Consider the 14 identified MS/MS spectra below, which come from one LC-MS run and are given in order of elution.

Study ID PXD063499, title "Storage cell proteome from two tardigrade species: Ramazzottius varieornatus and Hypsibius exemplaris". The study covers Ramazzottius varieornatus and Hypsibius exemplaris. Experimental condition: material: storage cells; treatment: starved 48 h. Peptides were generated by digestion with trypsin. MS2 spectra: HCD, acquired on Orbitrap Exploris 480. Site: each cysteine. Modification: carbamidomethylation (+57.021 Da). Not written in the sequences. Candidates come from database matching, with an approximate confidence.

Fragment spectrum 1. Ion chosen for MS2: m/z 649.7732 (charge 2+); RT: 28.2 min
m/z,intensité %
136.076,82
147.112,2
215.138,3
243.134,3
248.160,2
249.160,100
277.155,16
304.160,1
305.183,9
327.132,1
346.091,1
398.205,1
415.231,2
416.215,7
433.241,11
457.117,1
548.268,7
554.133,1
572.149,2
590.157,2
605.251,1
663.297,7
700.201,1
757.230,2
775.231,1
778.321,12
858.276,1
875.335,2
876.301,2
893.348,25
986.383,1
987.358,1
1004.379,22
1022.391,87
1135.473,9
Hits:
* YIEDDDDQGTK (high)
Intensity explained: 95%
Cleavages seen: 10 of 10
Species: Ramazzottius varieornatus
Labelled peaks: 147.112 y1+, 248.160 y2+, 305.183 y3+, 433.241 y4+, 548.268 y5+, 663.297 y6+, 778.321 y7+, 893.348 y8+, 1022.391 y9+, 1135.473 y10+, 277.155 b2+, 415.231 y4-H2O+, 416.215 y4-NH3+, 875.335 y8-H2O+, 1004.379 y9-H2O+, 249.160 a2+, 215.138 IE-CO internal, 243.134 IE internal, 346.091 DDD internal, 136.076 imm(Y)

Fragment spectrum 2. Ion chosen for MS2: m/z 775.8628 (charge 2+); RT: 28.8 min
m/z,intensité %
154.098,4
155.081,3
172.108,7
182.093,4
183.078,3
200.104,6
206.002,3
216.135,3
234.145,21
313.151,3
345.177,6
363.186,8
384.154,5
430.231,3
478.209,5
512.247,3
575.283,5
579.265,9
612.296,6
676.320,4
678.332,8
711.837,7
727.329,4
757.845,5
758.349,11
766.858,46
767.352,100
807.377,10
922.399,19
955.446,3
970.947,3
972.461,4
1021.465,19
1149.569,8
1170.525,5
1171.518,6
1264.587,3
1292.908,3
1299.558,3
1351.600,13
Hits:
* QASDKVDEVTDESK (high)
Intensity explained: 91%
Cleavages seen: 12 of 13
Species: Ramazzottius varieornatus
Labelled peaks: 234.145 y2+, 363.186 y3+, 478.209 y4+, 579.265 y5+, 678.332 y6+, 807.377 y7+, 922.399 y8+, 1021.465 y9+, 1149.569 y10+, 575.283 y10++, 1264.587 y11+, 1351.600 y12+, 676.320 y12++, 711.837 y13++, 200.104 b2+, 972.461 b9+, 216.135 y2-H2O+, 345.177 y3-H2O+, 182.093 b2-H2O+, 183.078 b2-NH3+, 384.154 b4-H2O+, 512.247 b5-H2O+, 612.296 b6-NH3+, 727.329 b7-NH3+, 955.446 b9-NH3+, 1170.525 b11-H2O+, 1171.518 b11-NH3+, 1299.558 b12-H2O+, 172.108 a2+, 766.858 parent-H2O++, 767.352 parent-NH3++, 430.231 SDKV internal

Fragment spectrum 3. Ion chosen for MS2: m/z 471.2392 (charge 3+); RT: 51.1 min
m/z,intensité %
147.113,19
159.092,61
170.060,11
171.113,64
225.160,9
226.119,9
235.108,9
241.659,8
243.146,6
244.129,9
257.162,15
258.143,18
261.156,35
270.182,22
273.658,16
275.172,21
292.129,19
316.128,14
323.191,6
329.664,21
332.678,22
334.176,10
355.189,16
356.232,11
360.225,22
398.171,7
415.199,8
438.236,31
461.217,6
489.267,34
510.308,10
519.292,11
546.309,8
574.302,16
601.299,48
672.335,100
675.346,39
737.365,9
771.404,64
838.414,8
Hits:
* AM(ox)KGGLYWEVNK (high)
Intensity explained: 37%
Cleavages seen: 7 of 11
Species: Ramazzottius varieornatus
Labelled peaks: 147.113 y1+, 261.156 y2+, 360.225 y3+, 489.267 y4+, 675.346 y5+, 838.414 y6+, 461.217 b5+, 574.302 b6+, 737.365 b7+, 243.146 y2-H2O+, 244.129 y2-NH3+, 329.664 y5-NH3++, 546.309 a6+, 334.176 GLY internal, 356.232 KGGL internal, 415.199 WEV internal, 159.092 imm(W)

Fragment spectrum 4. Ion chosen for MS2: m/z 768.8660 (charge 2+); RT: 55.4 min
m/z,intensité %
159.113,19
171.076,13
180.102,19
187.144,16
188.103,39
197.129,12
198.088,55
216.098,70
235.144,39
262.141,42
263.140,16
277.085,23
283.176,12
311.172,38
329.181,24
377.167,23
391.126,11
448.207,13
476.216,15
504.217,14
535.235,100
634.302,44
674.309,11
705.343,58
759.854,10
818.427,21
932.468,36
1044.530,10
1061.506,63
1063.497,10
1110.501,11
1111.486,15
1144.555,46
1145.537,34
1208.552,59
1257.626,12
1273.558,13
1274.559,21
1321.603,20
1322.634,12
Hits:
* NTIM(ox)ENLAVSADDK (high)
Intensity explained: 72%
Cleavages seen: 11 of 13
Species: Ramazzottius varieornatus
Labelled peaks: 262.141 y2+, 377.167 y3+, 448.207 y4+, 535.235 y5+, 634.302 y6+, 705.343 y7+, 818.427 y8+, 932.468 y9+, 1061.506 y10+, 1208.552 y11+, 216.098 b2+, 329.181 b3+, 476.216 b4+, 1144.555 y11-CH4SO+, 1257.626 y12-CH4SO+, 198.088 b2-H2O+, 311.172 b3-H2O+, 188.103 a2+, 759.854 parent-H2O++, 277.085 M(ox)E internal, 391.126 M(ox)EN internal

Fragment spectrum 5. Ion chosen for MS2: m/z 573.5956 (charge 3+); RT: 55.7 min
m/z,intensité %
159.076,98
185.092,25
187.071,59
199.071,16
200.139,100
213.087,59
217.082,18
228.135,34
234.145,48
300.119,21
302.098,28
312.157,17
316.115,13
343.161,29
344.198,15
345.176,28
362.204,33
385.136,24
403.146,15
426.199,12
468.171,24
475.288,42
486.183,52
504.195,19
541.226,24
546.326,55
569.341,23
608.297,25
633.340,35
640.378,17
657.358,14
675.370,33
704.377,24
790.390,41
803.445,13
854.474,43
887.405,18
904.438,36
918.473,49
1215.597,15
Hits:
* DADTTPDVNDEALQSK (high)
Intensity explained: 67%
Cleavages seen: 11 of 15
Species: Ramazzottius varieornatus
Labelled peaks: 234.145 y2+, 362.204 y3+, 475.288 y4+, 546.326 y5+, 675.370 y6+, 790.390 y7+, 904.438 y8+, 1215.597 y11+, 608.297 y11++, 187.071 b2+, 302.098 b3+, 403.146 b4+, 504.195 b5+, 345.176 y3-NH3+, 657.358 y6-H2O+, 887.405 y8-NH3+, 385.136 b4-H2O+, 486.183 b5-H2O+, 159.076 a2+, 185.092 PD-CO internal, 199.071 DT-H2O internal, 213.087 PD internal, 217.082 DT internal, 312.157 PDV internal, 316.115 DEA internal, 426.199 PDVN internal, 541.226 PDVND internal

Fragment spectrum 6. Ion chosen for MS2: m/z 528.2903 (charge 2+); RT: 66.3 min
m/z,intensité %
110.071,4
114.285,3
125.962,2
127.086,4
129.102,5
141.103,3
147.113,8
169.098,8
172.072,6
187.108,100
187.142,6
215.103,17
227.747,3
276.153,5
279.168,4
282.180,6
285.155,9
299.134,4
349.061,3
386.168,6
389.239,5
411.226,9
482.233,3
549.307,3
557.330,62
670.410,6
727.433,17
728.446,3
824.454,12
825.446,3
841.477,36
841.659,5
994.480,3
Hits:
* DVNGLPALEK (high)
Intensity explained: 87%
Cleavages seen: 7 of 9
Species: Ramazzottius varieornatus
Labelled peaks: 147.113 y1+, 276.153 y2+, 389.239 y3+, 557.330 y5+, 279.168 y5++, 670.410 y6+, 727.433 y7+, 841.477 y8+, 215.103 b2+, 386.168 b4+, 129.102 y1-H2O+, 824.454 y8-NH3+, 187.108 a2+, 141.103 PA-CO internal, 169.098 PA internal, 172.072 NG internal, 282.180 LPA internal, 285.155 NGL internal, 411.226 PALE internal

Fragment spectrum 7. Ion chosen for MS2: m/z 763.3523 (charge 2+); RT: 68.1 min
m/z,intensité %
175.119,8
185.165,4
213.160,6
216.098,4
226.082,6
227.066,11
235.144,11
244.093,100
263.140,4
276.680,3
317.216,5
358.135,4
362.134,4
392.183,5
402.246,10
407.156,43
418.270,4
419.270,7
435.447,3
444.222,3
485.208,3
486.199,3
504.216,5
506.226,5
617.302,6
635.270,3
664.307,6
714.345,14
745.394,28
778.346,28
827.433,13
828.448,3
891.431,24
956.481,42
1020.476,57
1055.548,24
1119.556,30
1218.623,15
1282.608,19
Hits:
* DQYVEINM(ox)DNLR (high)
Intensity explained: 74%
Cleavages seen: 8 of 11
Species: Ramazzottius varieornatus
Labelled peaks: 175.119 y1+, 402.246 y3+, 664.307 y5+, 778.346 y6+, 891.431 y7+, 1020.476 y8+, 1282.608 y10+, 244.093 b2+, 407.156 b3+, 506.226 b4+, 635.270 b5+, 827.433 y7-CH4SO+, 956.481 y8-CH4SO+, 1055.548 y9-CH4SO+, 226.082 b2-H2O+, 227.066 b2-NH3+, 216.098 a2+, 235.144 YV-CO internal, 263.140 YV internal, 392.183 YVE internal

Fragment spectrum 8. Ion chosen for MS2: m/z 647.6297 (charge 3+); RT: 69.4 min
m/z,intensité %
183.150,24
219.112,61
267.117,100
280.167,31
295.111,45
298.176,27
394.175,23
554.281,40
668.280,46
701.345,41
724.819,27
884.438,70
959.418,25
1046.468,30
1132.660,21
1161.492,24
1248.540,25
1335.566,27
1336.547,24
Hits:
* YMVVLSSDSEEFGGHQR (high)
Intensity explained: 64%
Cleavages seen: 10 of 16
Species: Ramazzottius varieornatus
Labelled peaks: 554.281 y5+, 701.345 y6+, 959.418 y8+, 1046.468 y9+, 1161.492 y10+, 1248.540 y11+, 1335.566 y12+, 668.280 y12++, 724.819 y13++, 295.111 b2+, 394.175 b3+, 267.117 a2+

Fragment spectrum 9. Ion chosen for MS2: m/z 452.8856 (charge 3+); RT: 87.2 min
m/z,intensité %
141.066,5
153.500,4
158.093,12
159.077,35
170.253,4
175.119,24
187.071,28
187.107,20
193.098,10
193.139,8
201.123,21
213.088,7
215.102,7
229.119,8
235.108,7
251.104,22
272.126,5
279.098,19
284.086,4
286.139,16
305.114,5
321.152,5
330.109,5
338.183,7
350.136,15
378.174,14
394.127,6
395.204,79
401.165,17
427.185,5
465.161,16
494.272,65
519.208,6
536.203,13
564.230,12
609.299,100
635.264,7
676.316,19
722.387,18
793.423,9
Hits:
* DAVDYAIDVGYR (high)
Intensity explained: 83%
Cleavages seen: 10 of 11
Species: Ramazzottius varieornatus
Labelled peaks: 175.119 y1+, 338.183 y2+, 395.204 y3+, 494.272 y4+, 609.299 y5+, 722.387 y6+, 793.423 y7+, 187.071 b2+, 286.139 b3+, 401.165 b4+, 564.230 b5+, 635.264 b6+, 158.093 y1-NH3+, 321.152 y2-NH3+, 378.174 y3-NH3+, 159.077 a2+, 187.107 VD-CO internal, 201.123 ID-CO internal, 215.102 VD internal, 229.119 ID internal, 235.108 YA internal, 251.104 DY-CO internal, 272.126 DVG internal, 279.098 DY internal, 350.136 DYA internal

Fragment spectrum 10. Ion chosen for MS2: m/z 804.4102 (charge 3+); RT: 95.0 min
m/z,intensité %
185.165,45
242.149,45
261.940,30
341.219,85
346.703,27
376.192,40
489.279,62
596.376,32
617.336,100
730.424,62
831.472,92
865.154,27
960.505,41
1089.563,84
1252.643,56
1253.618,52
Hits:
* VLQIAASESPYYEETIQLNSR (fairly high)
Intensity explained: 78%
Cleavages seen: 9 of 20
Species: Ramazzottius varieornatus
Labelled peaks: 376.192 y3+, 489.279 y4+, 617.336 y5+, 730.424 y6+, 831.472 y7+, 960.505 y8+, 1089.563 y9+, 341.219 b3+, 596.376 b6+, 185.165 a2+, 242.149 LQ internal

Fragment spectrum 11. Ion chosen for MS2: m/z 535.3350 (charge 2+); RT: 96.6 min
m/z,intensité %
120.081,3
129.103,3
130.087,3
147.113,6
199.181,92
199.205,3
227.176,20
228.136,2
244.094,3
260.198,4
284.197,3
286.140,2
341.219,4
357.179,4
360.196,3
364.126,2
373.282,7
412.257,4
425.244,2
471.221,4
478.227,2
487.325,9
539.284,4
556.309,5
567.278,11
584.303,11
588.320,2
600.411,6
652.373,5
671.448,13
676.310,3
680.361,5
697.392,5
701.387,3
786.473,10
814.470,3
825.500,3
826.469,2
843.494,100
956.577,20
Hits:
* LLGDALNLIK (high)
Intensity explained: 82%
Cleavages seen: 9 of 9
Species: Ramazzottius varieornatus
Labelled peaks: 147.113 y1+, 260.198 y2+, 373.282 y3+, 487.325 y4+, 600.411 y5+, 671.448 y6+, 786.473 y7+, 843.494 y8+, 956.577 y9+, 227.176 b2+, 284.197 b3+, 697.392 b7+, 129.103 y1-H2O+, 130.087 y1-NH3+, 826.469 y8-NH3+, 680.361 b7-NH3+, 199.181 a2+, 228.136 LN internal, 244.094 GDA internal, 286.140 LGD internal, 341.219 LNL internal, 357.179 LGDA internal, 412.257 ALNL internal

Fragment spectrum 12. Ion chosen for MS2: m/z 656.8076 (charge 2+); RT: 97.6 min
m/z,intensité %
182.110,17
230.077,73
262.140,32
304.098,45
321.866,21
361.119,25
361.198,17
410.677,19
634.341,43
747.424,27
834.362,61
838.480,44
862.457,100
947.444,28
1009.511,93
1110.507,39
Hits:
* DGMFDLTTAVDK (fairly high)
Intensity explained: 50%
Cleavages seen: 5 of 11
Species: Ramazzottius varieornatus
Labelled peaks: 262.140 y2+, 634.341 y6+, 747.424 y7+, 862.457 y8+, 1009.511 y9+, 304.098 b3+

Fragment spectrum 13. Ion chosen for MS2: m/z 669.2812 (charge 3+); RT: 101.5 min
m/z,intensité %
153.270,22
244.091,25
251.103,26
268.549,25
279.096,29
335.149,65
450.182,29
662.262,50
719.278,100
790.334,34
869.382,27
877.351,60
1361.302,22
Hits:
* YDSFLQDLM(ox)SAGPDDCR (fairly high)
Intensity explained: 75%
Cleavages seen: 7 of 16
Species: Ramazzottius varieornatus
Labelled peaks: 335.149 y2+, 450.182 y3+, 662.262 y5+, 719.278 y6+, 877.351 y8+, 279.096 b2+, 869.382 b7+, 251.103 a2+

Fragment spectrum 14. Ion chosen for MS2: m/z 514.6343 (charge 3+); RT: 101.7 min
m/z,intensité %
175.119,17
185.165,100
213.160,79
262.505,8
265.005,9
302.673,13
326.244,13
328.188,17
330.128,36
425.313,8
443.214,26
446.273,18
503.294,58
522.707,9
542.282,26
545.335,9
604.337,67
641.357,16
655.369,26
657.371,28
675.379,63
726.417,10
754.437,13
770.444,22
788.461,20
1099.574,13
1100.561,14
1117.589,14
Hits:
* IVIVDDVLATGGTLR (high)
Intensity explained: 88%
Cleavages seen: 10 of 14
Species: Ramazzottius varieornatus
Labelled peaks: 175.119 y1+, 446.273 y4+, 503.294 y5+, 604.337 y6+, 302.673 y6++, 675.379 y7+, 788.461 y8+, 1117.589 y11+, 213.160 b2+, 326.244 b3+, 425.313 b4+, 655.369 b6+, 754.437 b7+, 657.371 y7-H2O+, 770.444 y8-H2O+, 1099.574 y11-H2O+, 1100.561 y11-NH3+, 185.165 a2+, 328.188 IVD internal, 330.128 VDD internal, 443.214 IVDD internal